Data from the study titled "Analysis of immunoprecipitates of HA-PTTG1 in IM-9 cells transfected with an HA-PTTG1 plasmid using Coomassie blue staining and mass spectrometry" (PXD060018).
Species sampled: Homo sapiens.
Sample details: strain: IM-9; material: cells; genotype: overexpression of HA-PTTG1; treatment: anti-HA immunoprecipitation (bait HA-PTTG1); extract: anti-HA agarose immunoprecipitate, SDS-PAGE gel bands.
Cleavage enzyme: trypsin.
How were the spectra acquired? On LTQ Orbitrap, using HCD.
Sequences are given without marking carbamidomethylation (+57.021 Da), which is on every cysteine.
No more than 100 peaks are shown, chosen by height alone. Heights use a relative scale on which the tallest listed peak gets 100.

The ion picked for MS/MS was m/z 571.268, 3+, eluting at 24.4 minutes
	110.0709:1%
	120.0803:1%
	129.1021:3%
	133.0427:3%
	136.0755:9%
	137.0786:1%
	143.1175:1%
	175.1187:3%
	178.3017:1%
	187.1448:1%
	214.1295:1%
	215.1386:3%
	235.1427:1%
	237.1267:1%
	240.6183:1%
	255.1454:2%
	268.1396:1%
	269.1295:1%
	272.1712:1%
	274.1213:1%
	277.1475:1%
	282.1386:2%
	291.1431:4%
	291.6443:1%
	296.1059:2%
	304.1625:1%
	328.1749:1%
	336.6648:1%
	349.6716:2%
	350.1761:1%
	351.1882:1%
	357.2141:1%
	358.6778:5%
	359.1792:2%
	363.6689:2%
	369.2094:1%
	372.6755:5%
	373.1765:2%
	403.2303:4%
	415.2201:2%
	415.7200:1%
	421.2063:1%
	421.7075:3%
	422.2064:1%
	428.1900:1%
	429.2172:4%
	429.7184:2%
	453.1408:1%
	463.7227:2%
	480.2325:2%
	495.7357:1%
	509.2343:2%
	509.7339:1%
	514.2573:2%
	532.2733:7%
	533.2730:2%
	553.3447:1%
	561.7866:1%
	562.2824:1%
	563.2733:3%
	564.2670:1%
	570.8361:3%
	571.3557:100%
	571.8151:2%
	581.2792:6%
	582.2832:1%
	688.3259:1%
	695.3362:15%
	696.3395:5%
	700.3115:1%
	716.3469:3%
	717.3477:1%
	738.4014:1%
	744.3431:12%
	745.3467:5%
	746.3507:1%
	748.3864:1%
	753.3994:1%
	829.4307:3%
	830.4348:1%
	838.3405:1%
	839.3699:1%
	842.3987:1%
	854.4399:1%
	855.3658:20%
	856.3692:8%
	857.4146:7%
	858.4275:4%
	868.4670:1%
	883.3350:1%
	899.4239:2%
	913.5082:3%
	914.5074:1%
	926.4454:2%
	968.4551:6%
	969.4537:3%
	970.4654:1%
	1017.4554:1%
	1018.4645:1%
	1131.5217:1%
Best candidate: GRHETYLCYEVER
Estimated confidence: very high, 99%
Formula: C73H110N22O24S; Explained intensity: 50%; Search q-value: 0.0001; Protein's organism: Homo sapiens; Order not shown by the fragments: G1-R2
Assignments: 175.1187 -> y1, 304.1625 -> y2, 403.2303 -> y3, 532.2733 -> y4, 695.3362 -> y5, 855.3658 -> y6, 428.1900 -> y6(2+), 968.4551 -> y7, 1131.5217 -> y8, 214.1295 -> b2, 351.1882 -> b3, 480.2325 -> b4, 240.6183 -> b4(2+), 581.2792 -> b5, 291.1431 -> b5(2+), 744.3431 -> b6, 372.6755 -> b6(2+), 857.4146 -> b7, 429.2172 -> b7(2+), 1017.4554 -> b8, 509.2343 -> b8(2+), 514.2573 -> y4-18, 838.3405 -> y6-17, 563.2733 -> b5-18, 282.1386 -> b5-18(2+), 363.6689 -> b6-18(2+), 716.3469 -> a6, 829.4307 -> a7, 274.1213 -> internal LC, 453.1408 -> internal CYE, 110.0709 -> immonium H, 133.0427 -> immonium C(cam), 136.0755 -> immonium Y, 137.0786 -> immonium Y isotope, 291.6443 -> b5(2+) isotope, 373.1765 -> b6(2+) isotope, 429.7184 -> b7(2+) isotope, 509.7339 -> b8(2+) isotope, 533.2730 -> y4 isotope, 582.2832 -> b5 isotope, 696.3395 -> y5 isotope, 717.3477 -> a6 isotope, 745.3467 -> b6 isotope, 746.3507 -> b6 2nd isotope, 830.4348 -> a7 isotope, 856.3692 -> y6 isotope, 969.4537 -> y7 isotope, 970.4654 -> y7 2nd isotope, 1018.4645 -> b8 isotope